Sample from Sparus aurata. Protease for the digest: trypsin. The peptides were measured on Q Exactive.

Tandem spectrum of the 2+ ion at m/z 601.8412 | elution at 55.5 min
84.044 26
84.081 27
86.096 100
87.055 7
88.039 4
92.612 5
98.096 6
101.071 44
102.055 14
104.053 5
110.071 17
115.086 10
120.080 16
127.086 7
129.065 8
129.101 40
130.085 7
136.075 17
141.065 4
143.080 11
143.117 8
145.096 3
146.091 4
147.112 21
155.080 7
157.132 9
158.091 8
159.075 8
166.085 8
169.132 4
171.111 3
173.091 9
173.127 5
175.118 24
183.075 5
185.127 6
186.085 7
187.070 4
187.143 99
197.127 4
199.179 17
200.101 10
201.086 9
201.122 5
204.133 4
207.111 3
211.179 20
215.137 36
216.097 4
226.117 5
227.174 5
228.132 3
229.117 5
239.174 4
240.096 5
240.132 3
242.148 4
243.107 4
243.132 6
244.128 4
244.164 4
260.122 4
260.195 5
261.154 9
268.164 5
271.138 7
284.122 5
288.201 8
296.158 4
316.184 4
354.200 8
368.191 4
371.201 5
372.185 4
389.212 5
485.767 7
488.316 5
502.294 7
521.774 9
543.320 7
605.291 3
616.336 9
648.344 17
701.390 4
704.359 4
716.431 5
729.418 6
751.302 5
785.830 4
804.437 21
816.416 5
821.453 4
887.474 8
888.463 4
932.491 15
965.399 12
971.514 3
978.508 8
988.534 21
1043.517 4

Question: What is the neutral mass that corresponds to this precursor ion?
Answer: In daltons, 1201.668, from (m/z − 1.00728) × 2.

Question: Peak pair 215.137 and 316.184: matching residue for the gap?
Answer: The difference is 101.047, which corresponds to threonine (T), residue mass 101.048.

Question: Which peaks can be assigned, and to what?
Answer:
147.112 → y1+
261.154 → y2+
389.212 → y3+
502.294 → y4+
616.336 → y5+
729.418 → y6+
988.534 → y9+
215.137 → b2+
316.184 → b3+
129.101 → y1-H2O+
130.085 → y1-NH3+
244.128 → y2-NH3+
371.201 → y3-H2O+
372.185 → y3-NH3+
971.514 → y9-NH3+
485.767 → y9-H2O++
197.127 → b2-H2O+
187.143 → a2+
260.122 → internal TGT
84.044 → Imm-Q-NH3
84.081 → Imm-K-NH3
86.096 → Imm-L/I
87.055 → Imm-N
101.071 → Imm-Q

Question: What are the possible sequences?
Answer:
  TLTGTLNLQNK: firm, 99%
Apparently also in the isolation window: AAQQGVC(+57.02)SILR, 2+, precursor 601.82. Ions: b2+ 143.080, y1+ 175.118, b3+ 271.138, y2+ 288.201, y4+ 488.316, y5+ 648.344, y7+ 804.437, y8+ 932.491